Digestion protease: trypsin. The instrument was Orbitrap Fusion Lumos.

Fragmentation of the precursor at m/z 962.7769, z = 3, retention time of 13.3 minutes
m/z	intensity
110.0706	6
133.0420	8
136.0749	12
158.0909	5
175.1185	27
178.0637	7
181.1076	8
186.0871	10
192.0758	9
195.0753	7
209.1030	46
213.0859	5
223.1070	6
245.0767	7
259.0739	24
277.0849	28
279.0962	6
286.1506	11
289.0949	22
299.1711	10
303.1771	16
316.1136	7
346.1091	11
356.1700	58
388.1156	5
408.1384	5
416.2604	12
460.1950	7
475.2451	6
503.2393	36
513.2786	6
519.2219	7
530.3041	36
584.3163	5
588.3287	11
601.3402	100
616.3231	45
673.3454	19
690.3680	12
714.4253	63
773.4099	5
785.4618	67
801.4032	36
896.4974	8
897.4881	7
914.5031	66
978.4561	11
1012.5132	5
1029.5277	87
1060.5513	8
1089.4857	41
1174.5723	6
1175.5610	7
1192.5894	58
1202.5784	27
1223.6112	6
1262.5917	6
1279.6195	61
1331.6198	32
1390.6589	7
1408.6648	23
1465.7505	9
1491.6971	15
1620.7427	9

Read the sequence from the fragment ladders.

The uncharged mass of the precursor at m/z 962.7769 (3+) is 2885.309 Da.

y ladder, starting at 19.018 for water plus a proton, read from the C-terminus:
y1 175.1185: +156.1007 = R
y2 303.1771: +128.0586 = Q
y3 416.2604: +113.0833 = L/I
y4 530.3041: +114.0437 = N
y5 601.3402: +71.0361 = A
y6 714.4253: +113.0851 = L/I
y7 785.4618: +71.0365 = A
y8 914.5031: +129.0413 = E
y9 1029.5277: +115.0246 = D
y10 1192.5894: +163.0617 = Y
y11 1279.6195: +87.0301 = S
y12 1408.6648: +129.0453 = E
From the last y ion to the whole peptide (MH+): 1477.65 = a gap that this step does not resolve

b series, read from the N-terminus, beginning at a proton (1.007):
b2 209.1030: +208.0957 = a gap that fits A + H (order open)
b3 356.1700: +147.0670 = F
b4 503.2393: +147.0693 = F
b5 616.3231: +113.0838 = L/I
b6 673.3454: +57.0223 = G
b7 801.4032: +128.0578 = Q
b9 1089.4857: +288.0825 = a gap that fits C(+57.02) + Q (order open)
b10 1202.5784: +113.0927 = L/I
b11 1331.6198: +129.0414 = E

b 1331.6198 plus y 1408.6648 differs from the neutral mass plus two protons by 147.04 = M(+15.99)

Sequence with mass gaps: {208.0957}FFLGQ{288.0825}LEM(+15.99)ESYDEALANLQR. L = Leu or Ile.

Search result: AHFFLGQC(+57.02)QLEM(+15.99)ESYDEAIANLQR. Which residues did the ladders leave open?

Gap 208.0957 -> AH (208.096)
Gap 288.0825 -> C(+57.02)Q (288.089)
Whole peptide: calculated 2885.311 Da, measured 2885.309.

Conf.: 0.99
Explained peaks:
| m/z | ion |
|---|---|
| 601.3402 | y5+ |
| 1029.5277 | y9+ |
| 785.4618 | y7+ |
| 914.5031 | y8+ |
| 714.4253 | y6+ |
| 1279.6195 | y11+ |
| 356.1700 | b3+ |
| 1192.5894 | y10+ |
| 209.1030 | b2+ |
| 616.3231 | b5+ |
| 1089.4857 | b9+ |
| 503.2393 | b4+ |
| 530.3041 | y4+ |
| 801.4032 | b7+ |
| 1331.6198 | b11+ |
| 277.0849 | int. EM(+15.99) |
| 1202.5784 | b10+ |
| 175.1185 | y1+ |
| 259.0739 | int. EM(+15.99)-H2O |
| 1408.6648 | y12+ |
| 289.0949 | int. QC(+57.02) |
| 673.3454 | b6+ |
| 303.1771 | y2+ |
| 1491.6971 | y13-CH4SO+ |
| 416.2604 | y3+ |
| 136.0749 | imm(Y) |
| 588.3287 | a5+ |
| 286.1506 | y2-NH3+ |
| 186.0871 | int. GQ |
| 299.1711 | int. LGQ |
| 1620.7427 | y14-CH4SO+ |
| 133.0420 | imm(C(cam)) |
| 181.1076 | a2+ |
| 896.4974 | y8-H2O+ |
| 316.1136 | int. DEA |
| 245.0767 | int. DE |
| 1390.6589 | y12-H2O+ |
| 1175.5610 | y10-NH3+ |
| 475.2451 | a4+ |
| 1262.5917 | y11-NH3+ |
| 279.0962 | int. YD |
| 513.2786 | y4-NH3+ |
| 110.0706 | imm(H) |
| 1174.5723 | y10-H2O+ |
| 773.4099 | a7+ |
| 1012.5132 | y9-NH3+ |
| 584.3163 | y5-NH3+ |
| 158.0909 | y1-NH3+ |
| 408.1384 | int. YDE |